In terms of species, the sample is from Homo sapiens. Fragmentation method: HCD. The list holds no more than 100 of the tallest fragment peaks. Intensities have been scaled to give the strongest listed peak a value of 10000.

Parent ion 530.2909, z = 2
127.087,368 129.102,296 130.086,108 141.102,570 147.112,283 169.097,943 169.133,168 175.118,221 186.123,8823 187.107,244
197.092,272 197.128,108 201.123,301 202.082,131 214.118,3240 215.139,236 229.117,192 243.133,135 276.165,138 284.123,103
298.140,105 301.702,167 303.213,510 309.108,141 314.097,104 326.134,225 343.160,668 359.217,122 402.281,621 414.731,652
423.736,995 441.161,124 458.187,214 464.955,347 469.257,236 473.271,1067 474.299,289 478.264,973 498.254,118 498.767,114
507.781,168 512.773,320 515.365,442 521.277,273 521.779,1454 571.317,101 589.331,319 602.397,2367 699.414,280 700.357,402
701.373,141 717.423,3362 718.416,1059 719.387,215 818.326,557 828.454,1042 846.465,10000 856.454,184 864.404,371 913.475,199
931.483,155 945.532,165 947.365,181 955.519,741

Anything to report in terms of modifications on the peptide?
No reportable modification.

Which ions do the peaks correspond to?
147.112 y1 +K; 303.213 y2 +R; 402.281 y3 +V; 515.365 y4 +I; 602.397 y5 +S; 301.702 y5^2; 717.423 y6 +D; 359.217 y6^2; 846.465 y7 +E; 423.736 y7^2; 945.532 y8 +V; 473.271 y8^2; 214.118 b2 +NV; 343.160 b3 +E; 458.187 b4 +D; 913.475 b8; 129.102 y1-18; 130.086 y1-17; 699.414 y6-18; 828.454 y7-18; 414.731 y7-18^2; 197.092 b2-17; 326.134 b3-17; 441.161 b4-17; 186.123 a2; 521.779 p-17^2; 201.123 internal SI; 229.117 internal VE

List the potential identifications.
1. NVEDSIVRK: confident

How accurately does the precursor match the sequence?
Error in ppm: -4.5 (calculated m/z 530.2933).

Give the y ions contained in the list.
y1, y2, y3, y4, y5, y6, y7 and y8.

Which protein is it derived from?
Cullin-5 (CUL5, Q93034), residues 129 to 137.